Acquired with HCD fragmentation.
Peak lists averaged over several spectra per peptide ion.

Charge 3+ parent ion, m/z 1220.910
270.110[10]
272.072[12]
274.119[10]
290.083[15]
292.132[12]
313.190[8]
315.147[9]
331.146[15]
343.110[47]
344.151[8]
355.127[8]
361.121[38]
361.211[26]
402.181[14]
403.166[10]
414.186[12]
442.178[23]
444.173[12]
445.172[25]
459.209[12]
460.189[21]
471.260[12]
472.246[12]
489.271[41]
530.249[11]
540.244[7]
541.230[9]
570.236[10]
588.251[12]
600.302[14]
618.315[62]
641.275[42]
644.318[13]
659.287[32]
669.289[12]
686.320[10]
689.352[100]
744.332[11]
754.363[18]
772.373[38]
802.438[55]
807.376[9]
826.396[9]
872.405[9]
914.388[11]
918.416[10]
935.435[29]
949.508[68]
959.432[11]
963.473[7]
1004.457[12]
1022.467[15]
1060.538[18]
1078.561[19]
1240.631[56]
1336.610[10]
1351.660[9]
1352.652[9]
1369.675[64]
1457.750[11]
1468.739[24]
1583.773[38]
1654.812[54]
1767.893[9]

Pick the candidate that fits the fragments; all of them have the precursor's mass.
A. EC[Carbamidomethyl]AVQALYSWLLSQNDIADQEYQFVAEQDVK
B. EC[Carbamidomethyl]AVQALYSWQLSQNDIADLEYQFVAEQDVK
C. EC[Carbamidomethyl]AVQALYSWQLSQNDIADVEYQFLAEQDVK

Choose C, EC[Carbamidomethyl]AVQALYSWQLSQNDIADVEYQFLAEQDVK.

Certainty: 0.99
Marked peaks:
- 689.352: y(6)+
- 949.508: y(8)+
- 1369.675: y(11)+
- 618.315: y(5)+
- 1240.631: y(10)+
- 802.438: y(7)+
- 1654.812: y(14)+
- 343.110: b(3)-H2O+
- 641.275: b(6)-H2O+
- 489.271: y(4)+
- 1583.773: y(13)+
- 361.121: b(3)+
- 772.373: b(7)+
- 659.287: b(6)+
- 935.435: b(8)+
- 361.211: y(3)+
- 445.172: internal SQND
- 1468.739: y(12)+
- 442.178: b(4)-H2O+
- 460.189: b(4)+
- 754.363: b(7)-H2O+
- 1060.538: y(9)-NH3+
- 1022.467: b(9)+
- 331.146: internal C[Carbamidomethyl]AV
- 290.083: b(2)+
- 402.181: internal SWQ
- 600.302: y(5)-H2O+
- 588.251: b(5)+
- 292.132: internal YQ
- 472.246: y(4)-NH3+
- 272.072: b(2)-H2O+
- 1004.457: b(9)-H2O+
- 444.173: internal AEQD
- 471.260: y(4)-H2O+
- 459.209: internal C[Carbamidomethyl]AVQ
- 918.416: b(8)-NH3+
- 570.236: b(5)-H2O+
- 1336.610: b(11)+
- 274.119: internal SW
- 1352.652: y(11)-NH3+
- 1767.893: y(15)+
- 1351.660: y(11)-H2O+
- 315.147: internal WQ
- 344.151: internal DVE
- 313.190: internal QAL